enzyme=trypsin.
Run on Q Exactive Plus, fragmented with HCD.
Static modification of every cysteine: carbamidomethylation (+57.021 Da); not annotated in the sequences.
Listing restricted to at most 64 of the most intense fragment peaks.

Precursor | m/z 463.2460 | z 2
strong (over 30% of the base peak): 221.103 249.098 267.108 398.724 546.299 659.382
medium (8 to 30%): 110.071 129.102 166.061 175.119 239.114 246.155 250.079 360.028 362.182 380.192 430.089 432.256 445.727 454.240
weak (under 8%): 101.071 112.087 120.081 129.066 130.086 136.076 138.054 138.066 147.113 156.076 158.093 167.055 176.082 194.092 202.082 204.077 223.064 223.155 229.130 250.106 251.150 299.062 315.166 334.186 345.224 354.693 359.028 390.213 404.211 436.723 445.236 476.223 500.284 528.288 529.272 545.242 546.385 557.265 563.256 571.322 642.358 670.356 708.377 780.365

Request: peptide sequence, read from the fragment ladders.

Converting the precursor at m/z 463.2460 (2+) to neutral mass gives 924.477 Da.

Stepping through the y ions from the C-terminus, beginning from water plus a proton (19.018):
y1 175.119: +156.101 = R
y2 246.155: +71.036 = A
y3 345.224: +99.069 = V
y4 432.256: +87.032 = S
y5 546.299: +114.043 = N
y6 659.382: +113.083 = L/I
From the last y ion to the whole peptide (MH+): 266.10 = perhaps E + H (order unknown)

b series, reading in from the N-terminus, initial value a proton (1.007):
b2 267.108: +266.101 = perhaps E + H (order unknown)
b3 380.192: +113.084 = L/I

Reading, N- to C-terminus: [266.101 Da]LNSVAR (unresolved stretches are given as masses). I and L are not distinguished.

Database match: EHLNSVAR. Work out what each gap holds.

EH weighs 266.102, for the gap of 266.101.
The peptide's calculated mass is 924.478 Da.

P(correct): 0.99
Assignments: 175.12 [y1], 246.16 [y2], 345.22 [y3], 432.26 [y4], 546.30 [y5], 659.38 [y6], 398.72 [y7²⁺], 267.11 [b2], 380.19 [b3], 158.09 [y1-NH3], 229.13 [y2-NH3], 528.29 [y5-H2O], 529.27 [y5-NH3], 642.36 [y6-NH3], 390.21 [y7-NH3²⁺], 249.10 [b2-H2O], 362.18 [b3-H2O], 476.22 [b4-H2O], 563.26 [b5-H2O], 239.11 [a2], 454.24 [prec-H2O²⁺], 202.08 [int NS], 223.16 [int HL-CO], 251.15 [int HL], 315.17 [int LNS], 110.07 [Imm-H], 112.09 [Imm-R-NH3]